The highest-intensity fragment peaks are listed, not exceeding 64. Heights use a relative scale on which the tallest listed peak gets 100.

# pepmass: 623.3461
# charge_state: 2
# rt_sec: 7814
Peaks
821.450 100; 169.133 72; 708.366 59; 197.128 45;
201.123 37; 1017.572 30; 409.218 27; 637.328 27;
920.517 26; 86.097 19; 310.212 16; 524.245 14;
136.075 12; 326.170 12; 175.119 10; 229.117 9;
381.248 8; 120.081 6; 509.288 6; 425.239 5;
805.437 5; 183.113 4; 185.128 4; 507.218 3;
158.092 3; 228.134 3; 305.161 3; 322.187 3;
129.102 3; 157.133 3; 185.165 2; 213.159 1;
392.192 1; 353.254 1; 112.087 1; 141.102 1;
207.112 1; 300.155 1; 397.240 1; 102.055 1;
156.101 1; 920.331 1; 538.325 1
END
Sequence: DLPVLAIDSFR - 99%
PTMs: none
Error: +0.9 ppm
Share of listed intensity explained: 94%
From protein: Thioredoxin domain-containing protein (MEDL_37520, A0A8S3T177)
Taxon: Mytilus edulis
Peak annotations: 86.097 is imm(L/I), 112.087 is imm(R-NH3), 120.081 is imm(F), 157.133 is int(LA-CO), 158.092 is y1-NH3, 169.133 is int(PV-CO), 175.119 is y1, 185.128 is int(LA), 185.165 is int(VL-CO), 197.128 is int(PV), 201.123 is a2, 213.159 is int(VL), 229.117 is b2, 300.155 is int(AID), 305.161 is y2-NH3, 310.212 is int(LPV), 322.187 is y2, 326.170 is b3, 381.248 is int(PVLA), 392.192 is y3-NH3, 397.240 is a4, 409.218 is y3, 425.239 is b4, 507.218 is y4-NH3, 509.288 is y9 2+, 524.245 is y4, 538.325 is b5, 637.328 is y5, 708.366 is y6, 821.450 is y7, 920.517 is y8, 1017.572 is y9

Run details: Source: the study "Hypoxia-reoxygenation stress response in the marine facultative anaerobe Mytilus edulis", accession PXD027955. The analysed material came from Mytilus edulis. Sample conditions: material: digestive gland mitochondria; extract: phosphoprotein enrichment; treatment: normoxic control. Digestion protease: trypsin. The data come from Q Exactive.